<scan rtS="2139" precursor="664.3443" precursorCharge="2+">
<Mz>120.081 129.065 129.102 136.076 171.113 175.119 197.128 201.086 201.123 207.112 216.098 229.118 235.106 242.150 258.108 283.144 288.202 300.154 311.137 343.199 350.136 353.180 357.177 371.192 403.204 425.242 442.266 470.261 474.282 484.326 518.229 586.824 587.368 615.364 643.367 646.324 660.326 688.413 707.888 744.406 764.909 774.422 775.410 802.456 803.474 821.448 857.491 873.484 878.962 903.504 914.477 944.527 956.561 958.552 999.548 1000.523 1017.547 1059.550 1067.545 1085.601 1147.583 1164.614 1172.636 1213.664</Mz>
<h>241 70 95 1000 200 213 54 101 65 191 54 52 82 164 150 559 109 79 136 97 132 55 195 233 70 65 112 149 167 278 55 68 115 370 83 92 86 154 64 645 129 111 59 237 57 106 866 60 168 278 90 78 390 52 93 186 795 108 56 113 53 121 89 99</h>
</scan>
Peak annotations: 175.12 y1 +R | 288.20 y2 +I | 474.28 y3 +W | 587.37 y4 +L | 688.41 y5 +T | 802.46 y6 +N | 903.50 y7 +T | 1017.55 y8 +N | 1164.61 y9 +F | 311.14 b2 +YF | 1000.52 y8-17 | 1147.58 y9-17 | 283.14 a2 | 120.08 imm F | 136.08 imm Y
Hits:
  YFNTNTLWIR (prob. 99%)
Formula: C63H90N16O16; Mass error: +1.5 ppm; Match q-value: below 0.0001; From protein: UTP--glucose-1-phosphate uridylyltransferase (Amuc_1741, B2UMK3); Residues: 286-295; Protein's organism: Akkermansia muciniphila; Order not fixed by the main ion series: none
Looks chimeric with: LGAEVLEMPVIR/2 at m/z 663.88, with 171.11 b2 | 242.15 b3 | 371.19 b4 | 470.26 b5 | 484.33 y4 | 615.36 y5 | 744.41 y6 | 857.49 y7 | 956.56 y8 | 1085.60 y9 | 1213.66 y11

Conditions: Source species: Akkermansia muciniphila ATCC BAA-835. Sample details: strain: MucT (ATCC BAA-835); material: cells; medium: basal medium; treatment: vehicle control; time: 12 h. Digest: trypsin. Precursors were fragmented using HCD; instrument: Orbitrap Exploris 480.